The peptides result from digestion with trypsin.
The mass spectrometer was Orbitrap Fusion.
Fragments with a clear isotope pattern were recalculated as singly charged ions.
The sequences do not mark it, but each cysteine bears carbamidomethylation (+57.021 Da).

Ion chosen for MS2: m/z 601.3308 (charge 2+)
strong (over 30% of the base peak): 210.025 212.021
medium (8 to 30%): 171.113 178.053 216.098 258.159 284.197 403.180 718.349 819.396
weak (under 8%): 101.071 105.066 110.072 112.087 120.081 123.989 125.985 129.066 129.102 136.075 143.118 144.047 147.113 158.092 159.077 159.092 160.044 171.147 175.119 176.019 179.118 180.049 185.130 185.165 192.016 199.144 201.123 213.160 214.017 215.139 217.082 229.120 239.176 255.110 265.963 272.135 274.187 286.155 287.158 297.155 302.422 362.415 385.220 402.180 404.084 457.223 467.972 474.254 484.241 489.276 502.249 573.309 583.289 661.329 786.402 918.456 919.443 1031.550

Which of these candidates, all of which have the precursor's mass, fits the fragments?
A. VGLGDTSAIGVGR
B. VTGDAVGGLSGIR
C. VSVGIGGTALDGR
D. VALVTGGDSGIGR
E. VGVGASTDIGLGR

D fits best. Matched b and y ions stand at 1 for A, 2 for B, 1 for C, 9 for D and 1 for E.

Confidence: 99%
Interpreted peaks:
112.087: Imm-R-NH3
143.118: a2
158.092: y1-NH3
171.113: b2
175.119: y1
216.098: int(TGG)
284.197: b3
385.220: y4-NH3
489.276: y5
661.329: y7
718.349: y8
819.396: y9
918.456: y10
1031.550: y11